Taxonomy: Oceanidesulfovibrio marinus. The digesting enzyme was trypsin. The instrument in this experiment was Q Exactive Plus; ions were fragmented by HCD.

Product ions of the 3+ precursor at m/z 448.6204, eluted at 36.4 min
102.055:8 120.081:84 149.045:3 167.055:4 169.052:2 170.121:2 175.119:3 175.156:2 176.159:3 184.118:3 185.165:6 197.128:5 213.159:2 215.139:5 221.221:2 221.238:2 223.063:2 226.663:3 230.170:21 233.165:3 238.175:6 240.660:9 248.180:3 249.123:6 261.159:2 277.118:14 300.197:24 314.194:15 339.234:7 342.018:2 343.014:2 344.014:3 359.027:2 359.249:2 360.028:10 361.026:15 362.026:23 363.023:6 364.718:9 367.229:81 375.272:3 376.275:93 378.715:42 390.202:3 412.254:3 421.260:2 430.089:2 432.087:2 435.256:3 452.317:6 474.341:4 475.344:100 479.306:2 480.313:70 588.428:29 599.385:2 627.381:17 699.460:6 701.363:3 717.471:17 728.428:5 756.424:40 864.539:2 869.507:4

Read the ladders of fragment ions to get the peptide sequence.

Precursor: m/z 448.6204; charge: 3+; neutral mass: 1342.839 Da.

Stepping through the y ions from the C-terminus, beginning from water plus a proton (19.018):
y1 376.275: +357.257 = K(+229.16)
y2 475.344: +99.069 = V
y3 588.428: +113.084 = L/I
y4 717.471: +129.043 = E
y5 864.539: +147.068 = F
MH+ minus the last y ion: 479.31 = a gap, perhaps H + L/I, after taking off the terminal +229.16

b series | from N-terminus | start H+ (1.007):
b1 367.229: +366.222 = H with the terminal +229.16
b2 480.313: +113.084 = L/I
b3 627.381: +147.068 = F
b4 756.424: +129.043 = E
b5 869.507: +113.083 = L/I
Remainder from the last b ion to MH+ minus water: 456.33 = a gap, perhaps K(+229.16) + V

For the matched peptide, (tmt)-HIFEIVK(tmt), the calculated mass is 1342.838 Da. The masses do not tell L from I, so that choice is not read from the ladders.

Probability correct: 0.99
Annotation: y1 = 376.275; y2 = 475.344; y2²⁺ = 238.175; y3 = 588.428; y4 = 717.471; y5 = 864.539; b1 = 367.229; b1²⁺ = 184.118; b2 = 480.313; b2²⁺ = 240.660; b3 = 627.381; b3²⁺ = 314.194; b4 = 756.424; b4²⁺ = 378.715; b5 = 869.507; b5²⁺ = 435.256; y1-NH3 = 359.249; y4-H2O = 699.460; a1 = 339.234; a2 = 452.317; a3 = 599.385; a4 = 728.428; IV-CO internal = 185.165; IV internal = 213.159; IF-CO internal = 233.165; FE-CO internal = 249.123; IF internal = 261.159; FE internal = 277.118; IFE internal = 390.202; Imm-E = 102.055; Imm-F = 120.081; whole tag = 230.170